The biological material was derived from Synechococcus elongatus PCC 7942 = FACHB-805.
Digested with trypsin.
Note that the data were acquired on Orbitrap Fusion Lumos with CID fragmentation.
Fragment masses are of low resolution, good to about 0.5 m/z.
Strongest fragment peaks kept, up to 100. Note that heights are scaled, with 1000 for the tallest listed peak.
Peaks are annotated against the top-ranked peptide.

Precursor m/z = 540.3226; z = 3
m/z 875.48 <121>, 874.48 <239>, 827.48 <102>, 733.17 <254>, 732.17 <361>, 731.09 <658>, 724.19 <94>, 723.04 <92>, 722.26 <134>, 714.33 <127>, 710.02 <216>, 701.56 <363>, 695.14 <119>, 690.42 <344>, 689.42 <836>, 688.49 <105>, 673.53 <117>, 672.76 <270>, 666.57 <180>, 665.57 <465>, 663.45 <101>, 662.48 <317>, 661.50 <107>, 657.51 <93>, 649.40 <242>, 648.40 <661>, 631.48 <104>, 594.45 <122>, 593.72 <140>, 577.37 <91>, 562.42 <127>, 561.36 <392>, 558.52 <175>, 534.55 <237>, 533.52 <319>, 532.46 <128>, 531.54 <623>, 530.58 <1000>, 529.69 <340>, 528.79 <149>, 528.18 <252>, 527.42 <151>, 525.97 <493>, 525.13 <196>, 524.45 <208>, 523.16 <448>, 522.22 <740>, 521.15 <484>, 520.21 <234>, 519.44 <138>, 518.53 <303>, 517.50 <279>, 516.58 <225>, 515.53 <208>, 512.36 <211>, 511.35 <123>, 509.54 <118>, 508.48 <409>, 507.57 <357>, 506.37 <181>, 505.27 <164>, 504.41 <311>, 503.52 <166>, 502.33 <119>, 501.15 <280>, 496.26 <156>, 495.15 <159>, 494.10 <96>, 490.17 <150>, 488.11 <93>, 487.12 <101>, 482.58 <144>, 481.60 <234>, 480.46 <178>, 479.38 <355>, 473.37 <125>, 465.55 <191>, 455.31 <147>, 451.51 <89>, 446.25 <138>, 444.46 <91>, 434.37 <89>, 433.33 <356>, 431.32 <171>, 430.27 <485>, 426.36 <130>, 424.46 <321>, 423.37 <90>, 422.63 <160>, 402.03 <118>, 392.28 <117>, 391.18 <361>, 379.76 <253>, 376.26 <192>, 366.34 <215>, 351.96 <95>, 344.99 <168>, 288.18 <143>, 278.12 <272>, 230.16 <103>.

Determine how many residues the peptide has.
11 residues in total.

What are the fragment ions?
366.34 -> b4++, 376.26 -> y1, 433.33 -> y2, 434.37 -> y2 M+1, 455.31 -> b2-H2O, 473.37 -> b2, 479.38 -> b6++, 504.41 -> y3, 529.69 -> b7++, 558.52 -> b8++, 561.36 -> y4, 562.42 -> y4 M+1, 662.48 -> y5, 663.45 -> y5 M+1

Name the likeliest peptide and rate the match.
[TMT6plex]-SREELLTGAGK[TMT6plex]
Reliability: high, 99%
Close rivals: none